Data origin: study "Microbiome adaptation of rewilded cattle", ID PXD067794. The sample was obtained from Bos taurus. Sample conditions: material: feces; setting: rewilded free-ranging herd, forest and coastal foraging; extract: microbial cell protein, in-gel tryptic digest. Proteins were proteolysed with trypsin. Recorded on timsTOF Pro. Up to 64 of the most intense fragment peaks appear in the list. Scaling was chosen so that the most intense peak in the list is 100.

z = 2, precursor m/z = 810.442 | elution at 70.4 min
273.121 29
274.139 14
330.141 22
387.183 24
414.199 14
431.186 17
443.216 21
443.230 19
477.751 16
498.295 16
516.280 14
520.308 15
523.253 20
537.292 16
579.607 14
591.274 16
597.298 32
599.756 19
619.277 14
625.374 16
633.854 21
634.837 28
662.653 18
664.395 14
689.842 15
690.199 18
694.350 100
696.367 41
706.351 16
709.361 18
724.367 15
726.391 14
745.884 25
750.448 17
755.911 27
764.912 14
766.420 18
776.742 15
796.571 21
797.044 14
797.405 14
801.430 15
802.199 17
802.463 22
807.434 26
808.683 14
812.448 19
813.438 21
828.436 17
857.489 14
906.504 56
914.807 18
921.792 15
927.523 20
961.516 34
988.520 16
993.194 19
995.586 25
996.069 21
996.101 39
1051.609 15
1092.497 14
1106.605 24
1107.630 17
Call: [+57.0215]-NTGIATVVLGAYDLR
Probability correct: 75%
Lower-ranked matches: none in contention
Observed mass: 1618.869 Da
Explained peaks:
694.35	y6
807.43	y7
906.50	y8
1106.61	y10
273.12	b2
330.14	b3
443.23	b4
813.44	b8
597.30	b6-H2O
696.37	b7-H2O
801.43	prec-H2O^2+